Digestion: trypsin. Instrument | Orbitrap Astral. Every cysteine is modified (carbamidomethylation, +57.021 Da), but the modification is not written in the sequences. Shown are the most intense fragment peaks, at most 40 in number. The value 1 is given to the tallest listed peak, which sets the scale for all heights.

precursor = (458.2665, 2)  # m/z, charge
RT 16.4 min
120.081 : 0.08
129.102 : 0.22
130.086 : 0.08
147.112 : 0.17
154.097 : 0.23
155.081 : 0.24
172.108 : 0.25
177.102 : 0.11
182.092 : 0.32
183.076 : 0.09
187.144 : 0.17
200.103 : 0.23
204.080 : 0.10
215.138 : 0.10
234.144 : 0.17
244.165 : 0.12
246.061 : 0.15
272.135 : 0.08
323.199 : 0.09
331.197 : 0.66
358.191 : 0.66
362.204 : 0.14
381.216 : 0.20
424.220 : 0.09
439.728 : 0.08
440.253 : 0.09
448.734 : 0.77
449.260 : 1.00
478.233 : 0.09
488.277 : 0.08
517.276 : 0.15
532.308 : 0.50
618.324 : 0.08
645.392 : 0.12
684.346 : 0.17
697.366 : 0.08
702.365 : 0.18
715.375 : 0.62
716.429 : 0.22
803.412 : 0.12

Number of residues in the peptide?
Number of residues: 10.

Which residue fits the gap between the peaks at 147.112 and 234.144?
The peaks are 87.032 apart, matching serine (S) with residue mass 87.032.

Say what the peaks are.
y1 = 147.112; y2 = 234.144; y4 = 362.204; y6 = 532.308; y7 = 645.392; y7(2+) = 323.199; y8 = 716.429; b2 = 200.103; y1-18 = 129.102; y1-17 = 130.086; b2-18 = 182.092; b2-17 = 183.076; b5-17 = 424.220; a2 = 172.108; p-18(2+) = 449.260

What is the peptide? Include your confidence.
* QAALGLGASK | 99%
Apparently also in the isolation window: QAPTWPSK, charge 2, m/z 457.74; its peaks: y3 = 331.197; y4 = 517.276; y5 = 618.324; y6 = 715.375